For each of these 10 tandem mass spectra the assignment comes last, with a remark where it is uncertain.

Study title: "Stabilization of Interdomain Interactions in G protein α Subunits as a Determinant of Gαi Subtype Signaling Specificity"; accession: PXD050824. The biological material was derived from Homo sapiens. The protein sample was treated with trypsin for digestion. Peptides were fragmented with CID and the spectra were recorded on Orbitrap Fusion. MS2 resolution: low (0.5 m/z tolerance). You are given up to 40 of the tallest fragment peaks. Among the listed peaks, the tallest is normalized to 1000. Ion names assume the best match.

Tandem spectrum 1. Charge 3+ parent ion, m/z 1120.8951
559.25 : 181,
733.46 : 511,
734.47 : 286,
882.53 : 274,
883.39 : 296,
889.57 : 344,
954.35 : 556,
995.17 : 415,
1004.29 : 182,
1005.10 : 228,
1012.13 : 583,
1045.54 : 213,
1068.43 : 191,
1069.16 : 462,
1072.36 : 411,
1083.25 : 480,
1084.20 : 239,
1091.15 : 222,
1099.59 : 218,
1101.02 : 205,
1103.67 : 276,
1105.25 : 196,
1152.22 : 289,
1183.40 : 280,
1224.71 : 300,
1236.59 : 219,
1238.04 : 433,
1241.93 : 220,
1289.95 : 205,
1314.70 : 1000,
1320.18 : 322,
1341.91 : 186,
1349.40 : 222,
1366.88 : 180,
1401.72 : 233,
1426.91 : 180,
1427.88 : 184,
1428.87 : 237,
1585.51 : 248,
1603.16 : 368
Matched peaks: 889.57 is y13(2+), 954.35 is y14(2+), 1069.16 is y16(2+), 1320.18 is y20(2+), 1401.72 is y21(2+), 559.25 is b3, 882.53 is b5, 1224.71 is b8, 1183.40 is b16-H2O(2+) or y18(2+)
Candidate: [TMT6plex]-ETVYC[Carbamidomethyl]LNDDDETEVLK[TMT6plex]EDIIQ[Deamidated]GFR
Confidence: 0.15
Other possibilities: [TMT6plex]-ETVYC[Carbamidomethyl]LNDDDETEVLK[TMT6plex]EDIIQGFR selected as M+1 0.10; [TMT6plex]-ETVYC[Carbamidomethyl]LN[Deamidated]DDDETEVLK[TMT6plex]EDIIQGFR 0.05

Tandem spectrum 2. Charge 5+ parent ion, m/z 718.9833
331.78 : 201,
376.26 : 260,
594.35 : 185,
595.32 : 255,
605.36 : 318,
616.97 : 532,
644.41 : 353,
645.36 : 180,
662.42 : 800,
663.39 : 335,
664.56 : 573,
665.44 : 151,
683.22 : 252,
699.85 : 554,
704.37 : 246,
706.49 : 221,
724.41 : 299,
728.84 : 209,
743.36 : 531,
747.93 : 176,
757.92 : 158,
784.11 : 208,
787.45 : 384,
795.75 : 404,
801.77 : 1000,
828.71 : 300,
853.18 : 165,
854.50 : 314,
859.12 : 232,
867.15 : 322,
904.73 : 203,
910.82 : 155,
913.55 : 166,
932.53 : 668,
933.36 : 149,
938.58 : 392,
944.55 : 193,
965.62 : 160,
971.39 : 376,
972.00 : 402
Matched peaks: 376.26 is y1, 605.36 is y3, 662.42 is y4, 331.78 is y4(2+), 595.32 is y9(2+), 787.45 is y17(3+), 859.12 is y19(3+), 913.55 is y20(3+), 594.35 is b3, 854.50 is b5, 644.41 is y4-H2O, 743.36 is y5-H2O, 645.36 is y4-H2O 13C, 663.39 is y4 13C
Candidate: [TMT6plex]-NYSPYYNTIDDLK[TMT6plex]DQIVDLTVGNN[Deamidated]K[TMT6plex]
Confidence: 0.60
Other possibilities: [TMT6plex]-NYSPYYNTIDDLK[TMT6plex]DQIVDLTVGN[Deamidated]NK[TMT6plex] 0.30
From protein: Keratin, type I cytoskeletal 9 (KRT9, P35527)
Protein positions: 200-224

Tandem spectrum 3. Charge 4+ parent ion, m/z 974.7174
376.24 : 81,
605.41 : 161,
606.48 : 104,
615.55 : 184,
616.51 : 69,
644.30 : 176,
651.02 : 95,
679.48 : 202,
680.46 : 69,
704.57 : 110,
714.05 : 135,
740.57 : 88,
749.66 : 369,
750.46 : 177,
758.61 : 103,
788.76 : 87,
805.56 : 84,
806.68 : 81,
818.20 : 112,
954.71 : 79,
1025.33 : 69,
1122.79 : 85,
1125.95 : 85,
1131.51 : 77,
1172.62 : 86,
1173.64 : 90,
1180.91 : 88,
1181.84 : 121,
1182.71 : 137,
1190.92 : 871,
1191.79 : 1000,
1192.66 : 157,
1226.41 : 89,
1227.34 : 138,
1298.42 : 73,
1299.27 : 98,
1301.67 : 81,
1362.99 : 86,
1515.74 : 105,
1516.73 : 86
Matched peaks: 376.24 is y1, 605.41 is y3, 805.56 is y5, 704.57 is y11(2+), 818.20 is y13(2+), 954.71 is y15(2+), 1190.92 is y21(2+), 1226.41 is y22(2+), 1298.42 is y24(2+), 644.30 is b4, 1172.62 is b9, 651.02 is b11(2+), 679.48 is b12(2+), 1515.74 is b14, 758.61 is b14(2+), 1131.51 is b22(2+), 1180.91 is b23(2+), 1516.73 is b14 13C
Candidate: [TMT6plex]-EEGVSQQGQGAGSAPSGSGSSWVQGDDPSMSLTQK[TMT6plex] selected as M+1
Confidence: 0.85
Bond coverage: 13 of 34
From protein: 182 kDa tankyrase-1-binding protein (TNKS1BP1, Q9C0C2)
Protein positions: 521-555

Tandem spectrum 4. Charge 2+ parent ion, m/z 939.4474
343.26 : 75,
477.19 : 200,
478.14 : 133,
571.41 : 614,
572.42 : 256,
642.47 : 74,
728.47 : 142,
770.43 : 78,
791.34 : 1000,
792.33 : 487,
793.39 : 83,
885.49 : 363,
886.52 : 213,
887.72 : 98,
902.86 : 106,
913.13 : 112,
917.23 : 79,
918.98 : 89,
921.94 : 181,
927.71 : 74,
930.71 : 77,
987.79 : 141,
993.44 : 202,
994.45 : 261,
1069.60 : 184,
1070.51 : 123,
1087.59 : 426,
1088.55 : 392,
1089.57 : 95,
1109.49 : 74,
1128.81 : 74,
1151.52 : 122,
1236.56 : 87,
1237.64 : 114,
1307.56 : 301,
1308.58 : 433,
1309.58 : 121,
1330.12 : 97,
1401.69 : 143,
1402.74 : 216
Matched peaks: 993.44 is y9, 1236.56 is y12, 1307.56 is y13, 343.26 is b1, 571.41 is b3, 642.47 is b4, 770.43 is b6, 885.49 is b7, 477.19 is y4-NH3, 791.34 is y7-NH3, 930.71 is p-H2O(2+), 572.42 is b3 13C, 792.33 is y7-NH3 13C, 886.52 is b7 13C
Candidate: [TMT6plex]-LLDAGADANAQDN[Deamidated]M[Oxidation]GR
Confidence: 0.70
Other possibilities: [TMT6plex]-LLDAGADANAQ[Deamidated]DNM[Oxidation]GR 0.15

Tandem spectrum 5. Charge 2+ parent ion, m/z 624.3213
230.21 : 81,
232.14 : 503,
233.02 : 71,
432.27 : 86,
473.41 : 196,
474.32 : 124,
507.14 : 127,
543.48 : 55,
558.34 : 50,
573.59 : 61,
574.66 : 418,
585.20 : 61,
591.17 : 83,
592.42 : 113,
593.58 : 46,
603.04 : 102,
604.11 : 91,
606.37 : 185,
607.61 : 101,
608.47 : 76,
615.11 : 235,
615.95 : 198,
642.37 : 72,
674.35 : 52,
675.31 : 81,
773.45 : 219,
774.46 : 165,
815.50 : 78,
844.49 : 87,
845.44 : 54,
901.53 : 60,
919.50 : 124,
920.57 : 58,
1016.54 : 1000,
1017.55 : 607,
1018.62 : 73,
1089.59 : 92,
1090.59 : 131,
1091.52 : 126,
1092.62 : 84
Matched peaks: 232.14 is y2, 606.37 is y6, 543.48 is b3, 642.37 is b4, 773.45 is b5, 844.49 is b6, 901.53 is b7, 1016.54 is b8, 845.44 is b6 13C, 1017.55 is b8 13C
Candidate: [TMT6plex]-AQNVMAGN[Deamidated]GR
Confidence: 0.99
Mass error: -0.9 ppm
Bond coverage: 6 of 9
From protein: Interferon-induced GTP-binding protein Mx2 (MX2, P20592)
Protein positions: 193-202

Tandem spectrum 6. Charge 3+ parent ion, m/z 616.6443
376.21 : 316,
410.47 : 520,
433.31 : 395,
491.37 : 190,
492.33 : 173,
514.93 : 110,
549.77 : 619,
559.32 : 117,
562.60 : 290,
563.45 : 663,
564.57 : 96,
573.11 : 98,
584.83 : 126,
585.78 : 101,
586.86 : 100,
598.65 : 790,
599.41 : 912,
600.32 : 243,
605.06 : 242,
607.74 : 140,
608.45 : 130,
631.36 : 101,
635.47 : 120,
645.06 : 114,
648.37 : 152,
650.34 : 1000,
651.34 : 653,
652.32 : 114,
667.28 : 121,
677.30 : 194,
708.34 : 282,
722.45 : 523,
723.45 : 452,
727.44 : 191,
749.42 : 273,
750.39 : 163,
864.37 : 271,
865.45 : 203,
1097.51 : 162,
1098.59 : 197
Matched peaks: 376.21 is y1, 433.31 is y2, 750.39 is y5, 650.34 is b4, 749.42 is b5, 1098.59 is b8, 549.77 is b8(2+), 607.74 is b9(2+), 708.34 is b11(2+), 635.47 is y4 or y10(2+)
Candidate: [TMT6plex]-SM[Dioxidation]VAVM[Oxidation]DSDTTGK[TMT6plex]
Confidence: 0.75
Other possibilities: [TMT6plex]-LAAYTFDC[Carbamidomethyl]DEGK[TMT6plex] 0.10

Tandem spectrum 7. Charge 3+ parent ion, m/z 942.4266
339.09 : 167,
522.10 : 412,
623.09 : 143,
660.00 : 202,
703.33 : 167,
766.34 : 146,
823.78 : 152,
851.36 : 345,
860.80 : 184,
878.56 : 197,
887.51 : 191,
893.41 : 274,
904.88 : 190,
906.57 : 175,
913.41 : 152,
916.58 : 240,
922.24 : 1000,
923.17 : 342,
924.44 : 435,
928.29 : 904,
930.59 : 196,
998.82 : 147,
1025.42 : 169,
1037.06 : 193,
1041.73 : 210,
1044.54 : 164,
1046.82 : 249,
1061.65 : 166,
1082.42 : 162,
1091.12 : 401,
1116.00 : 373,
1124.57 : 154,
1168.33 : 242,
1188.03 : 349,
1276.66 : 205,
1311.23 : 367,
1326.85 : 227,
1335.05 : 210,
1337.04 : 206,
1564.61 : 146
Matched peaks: 887.51 is y8, 1061.65 is y10, 1276.66 is y12, 1564.61 is y16, 851.36 is y17(2+), 1025.42 is y20(2+), 1124.57 is b8, 660.00 is b10(2+), 703.33 is b11(2+), 998.82 is b18(2+), 1044.54 is y10-NH3, 906.57 is y18-H2O(2+), 766.34 is b13-H2O(2+), 1168.33 is y23-H2O(2+) or y23-NH3(2+)
Candidate: [TMT6plex]-SRQ[Deamidated]SSYGQHGSGSSQSSGYGQYGSR
Confidence: 0.45
Other possibilities: [TMT6plex]-SRQSSYGQ[Deamidated]HGSGSSQSSGYGQYGSR 0.20; [TMT6plex]-SR[Deamidated]QSSYGQHGSGSSQSSGYGQYGSR 0.20
From protein: Filaggrin-2 (FLG2, Q5D862)
Protein positions: 538-562

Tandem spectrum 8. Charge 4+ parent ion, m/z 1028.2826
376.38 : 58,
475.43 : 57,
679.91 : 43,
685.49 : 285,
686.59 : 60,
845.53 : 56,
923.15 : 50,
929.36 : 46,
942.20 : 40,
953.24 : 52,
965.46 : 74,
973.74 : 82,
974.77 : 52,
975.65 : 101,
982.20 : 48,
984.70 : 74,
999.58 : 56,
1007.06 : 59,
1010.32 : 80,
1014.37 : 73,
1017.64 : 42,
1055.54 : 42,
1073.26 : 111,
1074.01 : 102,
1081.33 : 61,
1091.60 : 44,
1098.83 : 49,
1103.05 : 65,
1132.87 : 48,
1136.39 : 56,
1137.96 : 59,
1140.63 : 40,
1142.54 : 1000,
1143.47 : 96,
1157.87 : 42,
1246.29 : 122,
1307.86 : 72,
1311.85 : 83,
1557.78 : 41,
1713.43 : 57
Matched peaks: 376.38 is y1, 475.43 is y2, 685.49 is y4, 1081.33 is y15(2+), 1246.29 is y29(3+), 1311.85 is b22(2+), 1142.54 is b9-H2O, 1073.26 is b18-H2O(2+), 686.59 is y4 13C, 1143.47 is b9-H2O 13C
Candidate: [TMT6plex]-GSQTIDESLSELAEQMTIEENSSK[TMT6plex]DNEPIVK[TMT6plex] selected as M+1
Confidence: 0.55

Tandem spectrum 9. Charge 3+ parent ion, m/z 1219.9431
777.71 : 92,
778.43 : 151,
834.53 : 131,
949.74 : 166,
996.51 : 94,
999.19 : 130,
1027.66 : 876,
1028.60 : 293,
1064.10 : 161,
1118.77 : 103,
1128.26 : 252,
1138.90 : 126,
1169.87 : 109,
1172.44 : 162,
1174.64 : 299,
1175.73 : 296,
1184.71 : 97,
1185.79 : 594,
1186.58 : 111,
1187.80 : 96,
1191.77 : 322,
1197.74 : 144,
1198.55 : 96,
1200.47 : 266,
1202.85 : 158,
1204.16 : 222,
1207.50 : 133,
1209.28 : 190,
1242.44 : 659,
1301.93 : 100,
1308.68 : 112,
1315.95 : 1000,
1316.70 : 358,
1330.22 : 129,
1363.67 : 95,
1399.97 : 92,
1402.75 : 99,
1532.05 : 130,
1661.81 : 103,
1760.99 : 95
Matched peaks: 1027.66 is y9, 1174.64 is y10, 1402.75 is y12, 1532.05 is y13, 1200.47 is b9, 778.43 is b12(2+), 1064.10 is b17(2+), 1185.79 is b19(2+), 1242.44 is b20(2+), 1315.95 is b21(2+), 1028.60 is y9 13C
Candidate: [TMT6plex]-Q[Deamidated]STC[Carbamidomethyl]SPGDHIIEITEVEEDLFPAETVELLR
Confidence: 0.55
Other possibilities: [TMT6plex]-QSTC[Carbamidomethyl]SPGDHIIEITEVEEDLFPAETVELLR selected as M+1 0.20

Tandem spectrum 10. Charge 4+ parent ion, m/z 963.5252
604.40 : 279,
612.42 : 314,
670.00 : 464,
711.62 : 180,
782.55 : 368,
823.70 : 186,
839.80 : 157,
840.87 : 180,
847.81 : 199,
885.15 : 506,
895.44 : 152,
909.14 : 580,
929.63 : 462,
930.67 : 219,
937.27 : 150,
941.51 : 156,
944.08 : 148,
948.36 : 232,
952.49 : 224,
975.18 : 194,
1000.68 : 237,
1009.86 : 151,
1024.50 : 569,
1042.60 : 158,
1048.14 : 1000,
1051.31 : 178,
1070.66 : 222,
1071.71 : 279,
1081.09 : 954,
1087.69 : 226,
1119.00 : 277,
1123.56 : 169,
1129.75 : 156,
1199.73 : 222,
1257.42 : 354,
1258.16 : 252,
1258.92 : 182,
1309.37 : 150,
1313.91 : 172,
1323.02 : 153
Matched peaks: 612.42 is y5, 711.62 is y6, 782.55 is y7, 929.63 is y8, 1000.68 is y9, 1199.73 is y11, 1257.42 is y24(2+), 1323.02 is y25(2+), 1070.66 is b8, 604.40 is b9(2+), 670.00 is b10(2+), 823.70 is b21(3+), 885.15 is b23(3+), 975.18 is b26(3+), 1313.91 is y25-H2O(2+), 930.67 is y8 13C
Candidate: [TMT6plex]-VIGTLEEVHMPQN[Deamidated]GINHPGITALAQAFAVNPLLR
Confidence: 0.65
Other possibilities: [TMT6plex]-VIGTLEEVHMPQNGIN[Deamidated]HPGITALAQAFAVNPLLR 0.15; [TMT6plex]-VIGTLEEVHMPQNGINHPGITALAQ[Deamidated]AFAVNPLLR 0.05
From protein: Ran GTPase-activating protein 1 (RANGAP1, P46060)
Protein positions: 206-239